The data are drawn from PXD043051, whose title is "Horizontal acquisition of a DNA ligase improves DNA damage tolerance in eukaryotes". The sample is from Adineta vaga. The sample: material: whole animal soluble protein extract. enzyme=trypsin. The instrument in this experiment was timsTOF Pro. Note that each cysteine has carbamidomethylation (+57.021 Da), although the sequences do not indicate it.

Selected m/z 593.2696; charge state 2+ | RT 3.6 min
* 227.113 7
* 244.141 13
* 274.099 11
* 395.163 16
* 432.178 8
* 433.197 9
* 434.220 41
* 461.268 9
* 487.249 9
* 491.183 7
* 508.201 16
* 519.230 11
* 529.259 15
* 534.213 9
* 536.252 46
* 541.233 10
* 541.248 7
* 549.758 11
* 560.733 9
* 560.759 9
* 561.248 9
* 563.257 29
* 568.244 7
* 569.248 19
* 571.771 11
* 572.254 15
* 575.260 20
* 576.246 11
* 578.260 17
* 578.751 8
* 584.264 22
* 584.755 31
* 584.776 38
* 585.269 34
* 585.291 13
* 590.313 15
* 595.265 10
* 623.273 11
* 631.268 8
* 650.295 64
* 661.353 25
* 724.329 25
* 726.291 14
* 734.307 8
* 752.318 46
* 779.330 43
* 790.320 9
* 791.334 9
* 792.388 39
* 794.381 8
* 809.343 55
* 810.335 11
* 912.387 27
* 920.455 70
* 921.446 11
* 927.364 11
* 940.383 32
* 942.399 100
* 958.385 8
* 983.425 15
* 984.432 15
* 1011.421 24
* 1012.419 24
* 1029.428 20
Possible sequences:
* SRYESEGMAR 0.99
Modifications: none | Chemical formula: C47H76N16O18S | Error: +0.2 ppm | Bonds covered: 9 of 9
Peak identities:
227.11: b(2)-NH3
244.14: b(2)
434.22: y(4)
519.23: b(4)-NH3
536.25: b(4)
541.25: y(9)-NH3^2
549.76: y(9)^2
563.26: y(5)
584.26: precursor-H2O^2
584.76: precursor-NH3^2
623.27: b(5)
650.30: y(6)
724.33: a(6)
734.31: b(6)-H2O
752.32: b(6)
779.33: y(7)
791.33: b(7)-H2O
809.34: b(7)
912.39: a(8)
940.38: b(8)
942.40: y(8)
983.43: a(9)
984.43: a(9) isotope
1011.42: b(9)
1012.42: b(9) isotope